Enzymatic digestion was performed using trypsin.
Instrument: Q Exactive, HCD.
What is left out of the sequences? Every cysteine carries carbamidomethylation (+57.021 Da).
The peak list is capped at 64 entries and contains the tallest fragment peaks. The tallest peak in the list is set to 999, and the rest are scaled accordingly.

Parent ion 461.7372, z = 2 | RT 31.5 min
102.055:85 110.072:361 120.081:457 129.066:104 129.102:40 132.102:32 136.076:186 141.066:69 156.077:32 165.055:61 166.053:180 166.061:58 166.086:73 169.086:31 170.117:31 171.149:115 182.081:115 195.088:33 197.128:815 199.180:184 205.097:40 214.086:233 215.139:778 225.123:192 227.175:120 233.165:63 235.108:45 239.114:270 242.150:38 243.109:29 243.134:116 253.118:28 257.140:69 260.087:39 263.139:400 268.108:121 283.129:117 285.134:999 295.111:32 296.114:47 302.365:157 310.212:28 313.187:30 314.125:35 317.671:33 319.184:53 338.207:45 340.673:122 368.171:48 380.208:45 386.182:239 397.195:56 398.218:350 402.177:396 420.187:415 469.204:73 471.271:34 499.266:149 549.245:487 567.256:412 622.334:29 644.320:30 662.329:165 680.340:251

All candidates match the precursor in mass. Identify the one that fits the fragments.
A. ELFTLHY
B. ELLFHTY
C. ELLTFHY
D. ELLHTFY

B (ELLFHTY). The counts of b and y ions that match are 4 for A, 7 for B, 5 for C and 5 for D.

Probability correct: 0.98
Ions assigned: a(1) at 102.055; imm H at 110.072; imm F at 120.081; imm Y at 136.076; y(1) at 182.081; int. LL-CO at 199.180; a(2) at 215.139; b(2)-H2O at 225.123; int. LL at 227.175; int. HT at 239.114; b(2) at 243.134; int. FH-CO at 257.140; y(2) at 283.129; int. FH at 285.134; b(3)-H2O at 338.207; y(5)^2+ at 340.673; int. FHT-H2O at 368.171; int. FHT at 386.182; int. LFH at 398.218; y(3)-H2O at 402.177; y(3) at 420.187; int. LFHT at 499.266; y(4)-H2O at 549.245; y(4) at 567.256; b(5)-H2O at 622.334; y(5)-H2O at 662.329; y(5) at 680.340